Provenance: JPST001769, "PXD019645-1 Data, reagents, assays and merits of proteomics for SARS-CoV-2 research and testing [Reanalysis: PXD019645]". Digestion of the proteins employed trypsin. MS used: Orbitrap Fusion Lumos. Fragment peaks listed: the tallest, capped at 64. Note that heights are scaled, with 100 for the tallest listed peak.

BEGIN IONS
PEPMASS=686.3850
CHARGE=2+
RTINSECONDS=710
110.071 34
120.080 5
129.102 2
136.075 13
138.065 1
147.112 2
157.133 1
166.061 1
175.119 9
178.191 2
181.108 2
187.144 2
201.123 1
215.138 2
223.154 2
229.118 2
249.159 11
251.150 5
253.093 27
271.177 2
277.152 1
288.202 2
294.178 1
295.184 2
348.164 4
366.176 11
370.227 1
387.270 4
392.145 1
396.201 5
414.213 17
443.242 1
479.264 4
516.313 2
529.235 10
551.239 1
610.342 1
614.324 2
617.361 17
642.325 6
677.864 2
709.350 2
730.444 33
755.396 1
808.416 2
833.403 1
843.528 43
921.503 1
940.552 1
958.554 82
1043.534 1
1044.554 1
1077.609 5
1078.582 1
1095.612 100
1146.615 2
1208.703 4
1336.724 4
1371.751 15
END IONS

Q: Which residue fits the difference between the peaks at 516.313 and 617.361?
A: The residue matching the gap of 101.048 is threonine (T), residue mass 101.048.

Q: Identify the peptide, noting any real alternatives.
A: YLHDIITEVIR
Probability correct: 99%

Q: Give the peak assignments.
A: 1095.612 is y9+, 958.554 is y8+, 843.528 is y7+, 110.071 is H immonium, 730.444 is y6+, 253.093 is HD internal, 617.361 is y5+, 414.213 is b3+, 1371.751 is parent+, 136.075 is Y immonium, 366.176 is LHD internal, 249.159 is a2+, 529.235 is b4+, 175.119 is y1+, 642.325 is b5+, 251.150 is LH internal, 396.201 is b3-H2O+, 1077.609 is y9-H2O+, 387.270 is y3+, 1208.703 is y10+, 479.264 is LHDI internal, 215.138 is IT internal, 516.313 is y4+, 614.324 is a5+, 271.177 is y2-NH3+, 288.202 is y2+, 187.144 is IT-CO internal, 677.864 is parent-NH3++, 229.118 is DI internal, 223.154 is LH-CO internal, 940.552 is y8-H2O+, 277.152 is b2+, 201.123 is DI-CO internal, 1078.582 is y9-NH3+

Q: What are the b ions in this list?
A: b2, b3, b4 and b5.

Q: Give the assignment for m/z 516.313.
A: Peak at m/z 516.313, assigned y4+: the last 4 residues (EVIR), charge 1+.

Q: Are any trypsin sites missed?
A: No missed sites.